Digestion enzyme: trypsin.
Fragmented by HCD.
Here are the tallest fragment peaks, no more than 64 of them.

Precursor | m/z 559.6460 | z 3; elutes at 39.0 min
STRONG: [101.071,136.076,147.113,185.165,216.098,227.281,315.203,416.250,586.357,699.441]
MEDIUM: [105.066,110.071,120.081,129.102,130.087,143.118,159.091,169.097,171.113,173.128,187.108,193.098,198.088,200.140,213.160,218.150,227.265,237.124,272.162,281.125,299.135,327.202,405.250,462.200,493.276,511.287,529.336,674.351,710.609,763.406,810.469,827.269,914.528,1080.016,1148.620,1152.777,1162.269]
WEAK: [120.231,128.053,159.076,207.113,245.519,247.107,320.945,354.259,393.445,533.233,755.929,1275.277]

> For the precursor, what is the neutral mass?
1675.916 Da, i.e. (m/z − 1.00728) × 3.

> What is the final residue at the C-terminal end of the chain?
Residue: lysine (K).

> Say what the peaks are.
147.113 (y1), 218.150 (y2), 315.203 (y3), 416.250 (y4), 529.336 (y5), 586.357 (y6), 699.441 (y7), 914.528 (y9), 1148.620 (y11), 213.160 (b2), 327.202 (b3), 763.406 (b7), 129.102 (y1-H2O), 130.087 (y1-NH3), 200.140 (y2-H2O), 810.469 (y8-NH3), 405.250 (y8-H2O²⁺), 511.287 (b5-H2O), 674.351 (b6-H2O), 185.165 (a2), 143.118 (int IG-CO), 159.076 (int AS), 169.097 (int PA), 171.113 (int IG), 198.088 (int NT-H2O), 216.098 (int NT), 272.162 (int GLT), 101.071 (Q immonium), 136.076 (Y immonium)

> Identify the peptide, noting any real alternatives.
VINTTYASQIGLTPAK
Reliability: very strong
Next best: none in contention